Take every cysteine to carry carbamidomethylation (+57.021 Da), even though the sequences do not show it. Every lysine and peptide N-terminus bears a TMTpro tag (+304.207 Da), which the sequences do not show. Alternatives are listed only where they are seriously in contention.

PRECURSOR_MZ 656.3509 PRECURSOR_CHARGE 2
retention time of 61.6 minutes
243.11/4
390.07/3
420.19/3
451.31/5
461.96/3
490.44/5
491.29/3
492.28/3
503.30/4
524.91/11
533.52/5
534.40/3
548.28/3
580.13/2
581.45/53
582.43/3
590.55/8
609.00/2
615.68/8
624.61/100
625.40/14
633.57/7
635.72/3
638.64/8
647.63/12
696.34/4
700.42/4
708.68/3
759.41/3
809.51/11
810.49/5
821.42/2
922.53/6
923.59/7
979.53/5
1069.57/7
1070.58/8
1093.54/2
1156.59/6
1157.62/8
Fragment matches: 243.11 y2 +SH, 390.07 y3 +M[+15.9949], 503.30 y4 +L, 420.19 b1 +D, 696.34 b3 +LY, 809.51 b4 +I, 922.53 b5 +L, 1069.57 b6 +M[+15.9949], 1156.59 b7 +S, 647.63 precursor-H2O^2, 810.49 b4 iso1
Call: DLYILM[+15.9949]SH
Estimated probability: 0.90
Close rivals: none in contention
Modifications: oxidation on M6
Bond coverage: 6 of 7
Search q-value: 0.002
From protein: Retinol-binding protein 3 (RBP3, P10745)
Protein's organism: Homo sapiens
Neutral mass: 1310.687 Da
Termini: one end was not made by the enzyme
Order not fixed by the main ion series: L2-Y3

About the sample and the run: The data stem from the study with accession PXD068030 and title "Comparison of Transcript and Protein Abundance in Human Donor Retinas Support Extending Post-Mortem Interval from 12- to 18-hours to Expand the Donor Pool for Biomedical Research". This one is from Homo sapiens. Sample conditions: material: retina (macular punch inferior to fovea); mixed in multiplex: post-mortem interval 12 h and 18 h, 7 donors; fraction: high pH fraction 26% acetonitrile. The protease here was trypsin. Spectra from Orbitrap Eclipse, fragmentation method CID. The fragment scans are low resolution (about ±0.5 m/z).